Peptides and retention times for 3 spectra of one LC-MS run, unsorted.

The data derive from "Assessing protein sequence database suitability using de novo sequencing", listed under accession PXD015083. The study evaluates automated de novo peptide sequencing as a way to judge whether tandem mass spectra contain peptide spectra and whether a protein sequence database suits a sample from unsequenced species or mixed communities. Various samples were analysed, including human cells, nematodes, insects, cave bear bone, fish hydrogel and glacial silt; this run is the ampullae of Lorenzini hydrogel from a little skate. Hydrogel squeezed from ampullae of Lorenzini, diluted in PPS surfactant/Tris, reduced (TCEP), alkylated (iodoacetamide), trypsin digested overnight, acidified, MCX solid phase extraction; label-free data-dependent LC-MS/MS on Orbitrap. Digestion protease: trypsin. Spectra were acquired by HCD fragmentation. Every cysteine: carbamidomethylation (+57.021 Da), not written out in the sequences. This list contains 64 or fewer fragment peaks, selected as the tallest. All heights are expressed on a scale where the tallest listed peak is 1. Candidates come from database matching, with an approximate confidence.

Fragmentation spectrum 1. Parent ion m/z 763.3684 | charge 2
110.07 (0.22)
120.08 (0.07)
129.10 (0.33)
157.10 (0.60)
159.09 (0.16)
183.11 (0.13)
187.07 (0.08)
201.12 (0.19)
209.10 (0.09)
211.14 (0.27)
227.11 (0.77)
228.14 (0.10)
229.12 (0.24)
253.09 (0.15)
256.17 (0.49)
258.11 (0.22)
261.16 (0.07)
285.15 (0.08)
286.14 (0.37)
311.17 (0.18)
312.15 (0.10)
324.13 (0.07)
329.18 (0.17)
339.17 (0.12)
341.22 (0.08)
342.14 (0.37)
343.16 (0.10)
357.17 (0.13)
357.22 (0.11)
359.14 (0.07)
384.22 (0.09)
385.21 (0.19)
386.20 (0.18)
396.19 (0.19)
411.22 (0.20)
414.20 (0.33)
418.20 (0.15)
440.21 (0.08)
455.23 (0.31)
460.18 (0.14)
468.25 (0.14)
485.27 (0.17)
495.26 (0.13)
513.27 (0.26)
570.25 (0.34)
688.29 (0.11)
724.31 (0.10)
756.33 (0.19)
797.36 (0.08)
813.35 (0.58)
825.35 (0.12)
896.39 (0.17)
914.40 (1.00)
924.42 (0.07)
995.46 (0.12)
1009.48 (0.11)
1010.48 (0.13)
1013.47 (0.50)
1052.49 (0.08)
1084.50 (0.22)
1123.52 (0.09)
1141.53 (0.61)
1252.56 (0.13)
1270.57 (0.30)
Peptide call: VGVEGAVTGWDLDHA (firm, 99%)
Annotated peaks:
110.07 (0.22) <immonium H>
120.08 (0.07) <?>
129.10 (0.33) <a2>
157.10 (0.60) <b2>
159.09 (0.16) <immonium W>
183.11 (0.13) <int(VT-H2O)>
187.07 (0.08) <int(EG)>
201.12 (0.19) <int(VT)>
209.10 (0.09) <y2-H2O>
211.14 (0.27) <?>
227.11 (0.77) <y2>
228.14 (0.10) <?>
229.12 (0.24) <int(VE)>
253.09 (0.15) <int(DH)>
256.17 (0.49) <b3>
258.11 (0.22) <int(EGA)>
261.16 (0.07) <?>
285.15 (0.08) <?>
286.14 (0.37) <int(GVE)>
311.17 (0.18) <?>
312.15 (0.10) <?>
324.13 (0.07) <y3-H2O>
329.18 (0.17) <int(GAVT)>
339.17 (0.12) <?>
341.22 (0.08) <?>
342.14 (0.37) <y3>
343.16 (0.10) <int(GVEG)>
357.17 (0.13) <?>
357.22 (0.11) <?>
359.14 (0.07) <int(GWD)>
384.22 (0.09) <?>
385.21 (0.19) <b4>
386.20 (0.18) <?>
396.19 (0.19) <?>
411.22 (0.20) <?>
414.20 (0.33) <?>
418.20 (0.15) <?>
440.21 (0.08) <?>
455.23 (0.31) <y4>
460.18 (0.14) <int(TGWD)>
468.25 (0.14) <?>
485.27 (0.17) <a6>
495.26 (0.13) <b6-H2O>
513.27 (0.26) <b6>
570.25 (0.34) <y5>
688.29 (0.11) <?>
724.31 (0.10) <?>
756.33 (0.19) <y6>
797.36 (0.08) <?>
813.35 (0.58) <y7>
825.35 (0.12) <?>
896.39 (0.17) <y8-H2O>
914.40 (1.00) <y8>
924.42 (0.07) <?>
995.46 (0.12) <y9-H2O>
1009.48 (0.11) <?>
1010.48 (0.13) <?>
1013.47 (0.50) <y9>
1052.49 (0.08) <?>
1084.50 (0.22) <y10>
1123.52 (0.09) <y11-H2O>
1141.53 (0.61) <y11>
1252.56 (0.13) <y12-H2O>
1270.57 (0.30) <y12>
Recorded at 73.6 min

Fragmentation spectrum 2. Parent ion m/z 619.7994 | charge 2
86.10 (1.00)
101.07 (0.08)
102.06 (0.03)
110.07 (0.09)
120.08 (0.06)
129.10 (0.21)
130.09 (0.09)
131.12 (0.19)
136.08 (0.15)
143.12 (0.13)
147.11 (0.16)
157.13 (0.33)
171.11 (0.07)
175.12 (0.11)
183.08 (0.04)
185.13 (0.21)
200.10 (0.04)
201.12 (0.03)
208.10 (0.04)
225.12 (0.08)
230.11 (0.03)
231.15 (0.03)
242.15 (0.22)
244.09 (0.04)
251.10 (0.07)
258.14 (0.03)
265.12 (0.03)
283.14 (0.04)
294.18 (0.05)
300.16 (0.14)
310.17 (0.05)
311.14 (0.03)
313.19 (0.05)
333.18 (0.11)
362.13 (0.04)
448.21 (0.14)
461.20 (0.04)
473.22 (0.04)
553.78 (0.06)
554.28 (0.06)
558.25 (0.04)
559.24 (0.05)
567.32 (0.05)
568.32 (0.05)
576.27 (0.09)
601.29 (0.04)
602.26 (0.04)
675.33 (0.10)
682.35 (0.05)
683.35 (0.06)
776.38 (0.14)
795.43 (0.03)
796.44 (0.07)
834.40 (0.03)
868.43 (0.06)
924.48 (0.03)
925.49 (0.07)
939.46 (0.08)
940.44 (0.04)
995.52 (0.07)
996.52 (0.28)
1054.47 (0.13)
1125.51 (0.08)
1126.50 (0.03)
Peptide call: IADYTVQDGEK (firm, 99%)
Annotated peaks:
86.10 (1.00) <immonium L/I>
101.07 (0.08) <immonium Q>
102.06 (0.03) <immonium E>
110.07 (0.09) <?>
120.08 (0.06) <?>
129.10 (0.21) <y1-H2O>
130.09 (0.09) <y1-NH3>
131.12 (0.19) <?>
136.08 (0.15) <immonium Y>
143.12 (0.13) <?>
147.11 (0.16) <y1>
157.13 (0.33) <a2>
171.11 (0.07) <?>
175.12 (0.11) <?>
183.08 (0.04) <?>
185.13 (0.21) <b2>
200.10 (0.04) <?>
201.12 (0.03) <int(TV)>
208.10 (0.04) <?>
225.12 (0.08) <?>
230.11 (0.03) <?>
231.15 (0.03) <?>
242.15 (0.22) <?>
244.09 (0.04) <int(QD)>
251.10 (0.07) <?>
258.14 (0.03) <y2-H2O>
265.12 (0.03) <int(YT)>
283.14 (0.04) <?>
294.18 (0.05) <?>
300.16 (0.14) <b3>
310.17 (0.05) <?>
311.14 (0.03) <?>
313.19 (0.05) <?>
333.18 (0.11) <y3>
362.13 (0.04) <?>
448.21 (0.14) <y4>
461.20 (0.04) <?>
473.22 (0.04) <?>
553.78 (0.06) <?>
554.28 (0.06) <?>
558.25 (0.04) <y5-H2O>
559.24 (0.05) <y5-NH3>
567.32 (0.05) <?>
568.32 (0.05) <?>
576.27 (0.09) <y5>
601.29 (0.04) <?>
602.26 (0.04) <?>
675.33 (0.10) <y6>
682.35 (0.05) <?>
683.35 (0.06) <?>
776.38 (0.14) <y7>
795.43 (0.03) <?>
796.44 (0.07) <?>
834.40 (0.03) <?>
868.43 (0.06) <?>
924.48 (0.03) <?>
925.49 (0.07) <?>
939.46 (0.08) <y8>
940.44 (0.04) <?>
995.52 (0.07) <?>
996.52 (0.28) <?>
1054.47 (0.13) <y9>
1125.51 (0.08) <y10>
1126.50 (0.03) <?>
Recorded at 30.7 min

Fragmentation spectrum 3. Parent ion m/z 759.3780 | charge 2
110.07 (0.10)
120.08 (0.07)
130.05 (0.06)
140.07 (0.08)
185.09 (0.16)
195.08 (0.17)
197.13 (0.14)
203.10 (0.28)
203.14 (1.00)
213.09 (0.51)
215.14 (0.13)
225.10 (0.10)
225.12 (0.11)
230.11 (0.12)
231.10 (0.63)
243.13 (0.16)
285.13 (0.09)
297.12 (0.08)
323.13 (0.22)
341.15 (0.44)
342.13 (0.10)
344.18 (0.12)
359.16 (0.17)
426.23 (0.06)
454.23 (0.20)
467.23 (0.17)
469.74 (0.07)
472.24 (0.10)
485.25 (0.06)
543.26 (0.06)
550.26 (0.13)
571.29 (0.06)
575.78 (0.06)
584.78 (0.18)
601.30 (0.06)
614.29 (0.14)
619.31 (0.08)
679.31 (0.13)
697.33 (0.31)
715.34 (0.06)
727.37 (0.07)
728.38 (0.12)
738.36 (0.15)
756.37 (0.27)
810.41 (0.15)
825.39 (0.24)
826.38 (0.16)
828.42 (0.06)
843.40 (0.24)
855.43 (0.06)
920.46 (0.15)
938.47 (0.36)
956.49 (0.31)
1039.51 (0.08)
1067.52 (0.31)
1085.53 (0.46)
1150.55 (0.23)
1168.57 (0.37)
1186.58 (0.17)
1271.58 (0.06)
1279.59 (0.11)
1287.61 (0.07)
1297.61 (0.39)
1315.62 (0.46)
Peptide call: ETQLFHSLETELA (firm, 99%)
Annotated peaks:
110.07 (0.10) <immonium H>
120.08 (0.07) <immonium F>
130.05 (0.06) <?>
140.07 (0.08) <?>
185.09 (0.16) <?>
195.08 (0.17) <?>
197.13 (0.14) <?>
203.10 (0.28) <a2>
203.14 (1.00) <y2>
213.09 (0.51) <b2-H2O>
215.14 (0.13) <int(LE-CO)>
225.10 (0.10) <int(HS)>
225.12 (0.11) <int(LE-H2O)>
230.11 (0.12) <int(TQ)>
231.10 (0.63) <b2>
243.13 (0.16) <int(LE)>
285.13 (0.09) <int(FH)>
297.12 (0.08) <?>
323.13 (0.22) <?>
341.15 (0.44) <b3-H2O>
342.13 (0.10) <b3-NH3>
344.18 (0.12) <int(LET)>
359.16 (0.17) <b3>
426.23 (0.06) <?>
454.23 (0.20) <b4-H2O>
467.23 (0.17) <int(HSLE)>
469.74 (0.07) <b8-H2O++>
472.24 (0.10) <b4>
485.25 (0.06) <int(LFHS)>
543.26 (0.06) <b9++>
550.26 (0.13) <?>
571.29 (0.06) <?>
575.78 (0.06) <?>
584.78 (0.18) <b10-H2O++>
601.30 (0.06) <b5-H2O>
614.29 (0.14) <?>
619.31 (0.08) <b5>
679.31 (0.13) <?>
697.33 (0.31) <?>
715.34 (0.06) <?>
727.37 (0.07) <?>
728.38 (0.12) <a6>
738.36 (0.15) <b6-H2O>
756.37 (0.27) <b6>
810.41 (0.15) <?>
825.39 (0.24) <b7-H2O>
826.38 (0.16) <b7-NH3>
828.42 (0.06) <?>
843.40 (0.24) <b7>
855.43 (0.06) <?>
920.46 (0.15) <?>
938.47 (0.36) <b8-H2O>
956.49 (0.31) <b8>
1039.51 (0.08) <?>
1067.52 (0.31) <b9-H2O>
1085.53 (0.46) <b9>
1150.55 (0.23) <?>
1168.57 (0.37) <b10-H2O>
1186.58 (0.17) <b10>
1271.58 (0.06) <?>
1279.59 (0.11) <?>
1287.61 (0.07) <a11>
1297.61 (0.39) <b11-H2O>
1315.62 (0.46) <b11>
Recorded at 86.1 min